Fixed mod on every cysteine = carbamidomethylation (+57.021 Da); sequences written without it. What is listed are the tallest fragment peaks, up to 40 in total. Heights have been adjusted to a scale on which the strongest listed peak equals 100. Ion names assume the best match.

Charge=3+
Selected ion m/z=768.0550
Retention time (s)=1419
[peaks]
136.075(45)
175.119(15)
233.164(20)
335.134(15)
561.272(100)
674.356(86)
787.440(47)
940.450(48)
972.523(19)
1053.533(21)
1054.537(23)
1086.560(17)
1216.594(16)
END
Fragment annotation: {"y1": 175.119, "y5": 561.272, "y6": 674.356, "y7": 787.440, "y9": 972.523, "y10": 1086.560, "b8": 940.450, "b9": 1053.533, "b10": 1216.594, "a2": 233.164, "internal YNG": 335.134, "Y immonium": 136.075, "b9 M+1": 1054.537}
Top candidate: LFVEHGQEIYNGQIIGQNSR, 90%
PTMs: none
Precursor error: -3.0 ppm
Intensity explained: 100%
Bonds covered: 8 of 19
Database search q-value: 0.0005
Precursor neutral mass: 2301.143 Da
Order taken from the database: L1-E8, G12-Q13, G16-S19

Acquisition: Sample conditions: material: biological traces on historical clothing; extract: SDS-PAGE single band, trypsin digest. Proteins were digested with trypsin. Acquisition instrument: Orbitrap Astral.